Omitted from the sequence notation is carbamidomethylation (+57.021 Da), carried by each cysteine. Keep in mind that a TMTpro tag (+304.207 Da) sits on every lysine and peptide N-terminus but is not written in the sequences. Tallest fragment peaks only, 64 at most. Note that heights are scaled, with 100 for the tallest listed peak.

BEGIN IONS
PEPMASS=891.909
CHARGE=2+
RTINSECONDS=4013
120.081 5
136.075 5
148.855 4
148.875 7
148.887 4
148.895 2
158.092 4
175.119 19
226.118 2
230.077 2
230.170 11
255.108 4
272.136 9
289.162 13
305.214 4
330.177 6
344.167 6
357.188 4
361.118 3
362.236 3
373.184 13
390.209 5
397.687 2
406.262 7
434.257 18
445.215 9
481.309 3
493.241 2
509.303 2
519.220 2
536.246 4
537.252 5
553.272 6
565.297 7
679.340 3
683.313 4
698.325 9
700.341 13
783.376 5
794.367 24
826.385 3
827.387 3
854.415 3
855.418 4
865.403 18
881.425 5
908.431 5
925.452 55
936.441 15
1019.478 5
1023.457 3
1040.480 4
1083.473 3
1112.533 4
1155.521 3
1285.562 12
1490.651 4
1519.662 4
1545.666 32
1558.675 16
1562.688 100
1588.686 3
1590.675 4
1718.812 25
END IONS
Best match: EMNDAAM(ox)FYTNR [very high, 99%]
Mods: oxidation on M7 | Monoisotopic mass: 1781.8037 Da | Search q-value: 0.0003 | Order taken from the database: none
Peak assignments: 175.119 = y1; 289.162 = y2; 390.209 = y3; 553.272 = y4; 700.341 = y5; 434.257 = b1; 565.297 = b2; 679.340 = b3; 794.367 = b4; 865.403 = b5; 936.441 = b6; 1083.473 = b7; 158.092 = y1-NH3; 272.136 = y2-NH3; 373.184 = y3-NH3; 536.246 = y4-NH3; 683.313 = y5-NH3; 783.376 = y6-CH4SO; 854.415 = y7-CH4SO; 925.452 = y8-CH4SO; 1040.480 = y9-CH4SO; 1285.562 = y11-CH4SO; 1019.478 = b7-CH4SO; 1590.675 = b11-H2O; 406.262 = a1; 361.118 = int. MND; 120.081 = F immonium; 136.075 = Y immonium; 305.214 = tag ion

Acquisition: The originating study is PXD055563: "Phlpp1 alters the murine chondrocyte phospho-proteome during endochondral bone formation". Sample source (organism): Mus musculus. The study asks whether the phosphatases Phlpp1 and Phlpp2 regulate endochondral ossification and how their loss changes chondrocyte signaling. Chondrocytes from wild type, Phlpp1-/-, Phlpp2-/- and Phlpp1/2 double knockout mice were profiled by TMTpro-multiplexed total and phospho-proteomics, alongside transcriptomics. The sample: material: chondrocytes; extract: total protein (unenriched); fraction: 06. Digested with trypsin. MS instrument: Orbitrap Fusion Lumos.